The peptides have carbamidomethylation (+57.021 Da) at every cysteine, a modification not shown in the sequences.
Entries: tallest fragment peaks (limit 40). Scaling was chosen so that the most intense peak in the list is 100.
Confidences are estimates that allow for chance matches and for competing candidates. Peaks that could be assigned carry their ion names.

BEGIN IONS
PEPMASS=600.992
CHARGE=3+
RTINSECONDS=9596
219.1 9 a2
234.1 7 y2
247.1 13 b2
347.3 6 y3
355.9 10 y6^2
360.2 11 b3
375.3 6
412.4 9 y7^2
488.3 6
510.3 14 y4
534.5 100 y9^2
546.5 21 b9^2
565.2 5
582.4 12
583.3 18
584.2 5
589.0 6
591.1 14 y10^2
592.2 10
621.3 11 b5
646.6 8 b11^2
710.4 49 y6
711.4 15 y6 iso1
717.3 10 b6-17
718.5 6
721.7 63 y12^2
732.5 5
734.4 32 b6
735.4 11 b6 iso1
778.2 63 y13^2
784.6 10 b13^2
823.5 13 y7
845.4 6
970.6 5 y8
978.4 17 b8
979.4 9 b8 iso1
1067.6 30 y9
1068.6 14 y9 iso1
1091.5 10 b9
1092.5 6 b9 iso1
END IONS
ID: DMIFNIPFLISYISK
Confidence in the match: 99%
Theoretical neutral mass: 1799.9532 Da
Backbone bonds with an ion: 10 of 14
Stretches of unproven order: D1-M2, F4-N5, I10-S11, S14-K15

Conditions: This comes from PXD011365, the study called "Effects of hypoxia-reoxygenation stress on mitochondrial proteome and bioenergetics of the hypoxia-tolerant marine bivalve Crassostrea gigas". Sample origin: Magallana gigas. Recorded for this sample: material: gill mitochondria; extract: phosphoprotein-enriched mitochondrial proteins. Digest: trypsin. Fragmentation by CID. The fragment scans are low resolution (about ±0.5 m/z).